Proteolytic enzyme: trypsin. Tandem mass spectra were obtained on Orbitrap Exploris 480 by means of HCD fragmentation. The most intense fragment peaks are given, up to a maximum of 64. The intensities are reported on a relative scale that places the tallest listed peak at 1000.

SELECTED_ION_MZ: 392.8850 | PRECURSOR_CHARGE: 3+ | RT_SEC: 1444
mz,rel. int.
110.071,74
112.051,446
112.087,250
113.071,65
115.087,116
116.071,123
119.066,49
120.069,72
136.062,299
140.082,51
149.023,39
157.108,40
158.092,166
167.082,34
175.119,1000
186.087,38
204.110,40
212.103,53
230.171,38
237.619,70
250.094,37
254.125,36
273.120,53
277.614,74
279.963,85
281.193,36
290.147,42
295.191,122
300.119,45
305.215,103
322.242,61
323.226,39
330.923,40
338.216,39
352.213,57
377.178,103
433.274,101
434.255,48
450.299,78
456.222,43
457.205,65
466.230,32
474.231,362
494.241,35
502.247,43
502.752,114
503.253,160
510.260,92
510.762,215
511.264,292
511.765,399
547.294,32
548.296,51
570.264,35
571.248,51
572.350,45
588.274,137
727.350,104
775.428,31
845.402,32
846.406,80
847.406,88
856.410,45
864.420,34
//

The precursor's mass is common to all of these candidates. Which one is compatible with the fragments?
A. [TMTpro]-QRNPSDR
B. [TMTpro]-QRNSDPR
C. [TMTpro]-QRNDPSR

Chosen: A ([TMTpro]-QRNPSDR).

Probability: 0.99
Fragment matches:
| m/z | ion |
|---|---|
| 175.119 | y1 |
| 290.147 | y2 |
| 377.178 | y3 |
| 474.231 | y4 |
| 237.619 | y4²⁺ |
| 588.274 | y5 |
| 433.274 | b1 |
| 295.191 | b2²⁺ |
| 352.213 | b3²⁺ |
| 157.108 | y1-H2O |
| 158.092 | y1-NH3 |
| 273.120 | y2-NH3 |
| 456.222 | y4-H2O |
| 457.205 | y4-NH3 |
| 570.264 | y5-H2O |
| 571.248 | y5-NH3 |
| 727.350 | y6-NH3 |
| 572.350 | b2-NH3 |
| 300.119 | int. PSD |
| 112.087 | immonium R-NH3 |
| 305.215 | whole tag |